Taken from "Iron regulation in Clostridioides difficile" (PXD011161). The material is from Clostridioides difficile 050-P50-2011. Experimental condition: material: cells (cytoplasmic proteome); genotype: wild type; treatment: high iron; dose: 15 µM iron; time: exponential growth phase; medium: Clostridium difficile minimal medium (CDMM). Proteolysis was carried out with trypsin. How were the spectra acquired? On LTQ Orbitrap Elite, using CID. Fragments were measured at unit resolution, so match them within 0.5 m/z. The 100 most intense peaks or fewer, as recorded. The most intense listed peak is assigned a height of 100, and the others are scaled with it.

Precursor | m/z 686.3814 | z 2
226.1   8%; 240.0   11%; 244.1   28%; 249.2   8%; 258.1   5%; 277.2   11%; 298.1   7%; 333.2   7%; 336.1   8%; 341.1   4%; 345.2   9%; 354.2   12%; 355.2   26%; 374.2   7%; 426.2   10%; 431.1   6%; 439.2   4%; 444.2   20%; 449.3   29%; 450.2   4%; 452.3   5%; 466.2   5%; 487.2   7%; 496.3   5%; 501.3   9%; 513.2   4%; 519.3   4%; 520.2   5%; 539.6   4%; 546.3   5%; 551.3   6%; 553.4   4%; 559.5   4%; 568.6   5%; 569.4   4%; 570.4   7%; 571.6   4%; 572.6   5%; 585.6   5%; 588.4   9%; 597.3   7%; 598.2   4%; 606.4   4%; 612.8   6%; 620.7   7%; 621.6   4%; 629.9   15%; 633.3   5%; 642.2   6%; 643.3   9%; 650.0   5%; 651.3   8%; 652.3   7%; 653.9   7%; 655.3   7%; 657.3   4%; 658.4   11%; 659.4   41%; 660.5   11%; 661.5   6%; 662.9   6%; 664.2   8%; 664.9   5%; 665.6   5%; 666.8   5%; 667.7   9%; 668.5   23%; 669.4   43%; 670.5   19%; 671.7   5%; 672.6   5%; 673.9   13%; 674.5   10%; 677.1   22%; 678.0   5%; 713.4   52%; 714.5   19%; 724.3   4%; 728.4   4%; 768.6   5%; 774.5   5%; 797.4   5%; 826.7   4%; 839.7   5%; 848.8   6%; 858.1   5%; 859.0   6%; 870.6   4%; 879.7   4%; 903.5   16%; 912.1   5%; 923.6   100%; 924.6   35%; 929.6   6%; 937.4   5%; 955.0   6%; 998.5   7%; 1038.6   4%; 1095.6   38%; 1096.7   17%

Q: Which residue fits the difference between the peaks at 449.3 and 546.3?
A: The residue mass of proline (P) is 97.1, which matches the gap of 97.0.

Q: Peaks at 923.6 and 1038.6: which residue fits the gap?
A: The gap is 115.0, which matches aspartate (D), residue mass 115.0.

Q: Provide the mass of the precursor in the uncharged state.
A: 1370.748 Da, which is the difference m/z − 1.00728 multiplied by 2.

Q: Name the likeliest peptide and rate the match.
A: IYGDPIPEIVQK
Match probability: 99%

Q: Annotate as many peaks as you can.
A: {"923.6": "y8", "713.4": "y6", "659.4": "b6", "1095.6": "y10", "924.6": "y8 iso1", "449.3": "b4", "714.5": "y6 iso1", "1096.7": "y10 iso1", "629.9": "y11²⁺", "277.2": "b2", "660.5": "b6 iso1", "249.2": "a2", "998.5": "b9", "374.2": "y3", "431.1": "b4-H2O", "258.1": "y2-NH3", "546.3": "b5", "450.2": "b4 iso1", "1038.6": "y9"}

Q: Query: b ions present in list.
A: b2, b4, b5, b6 and b9.

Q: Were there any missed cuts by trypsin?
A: Zero missed sites.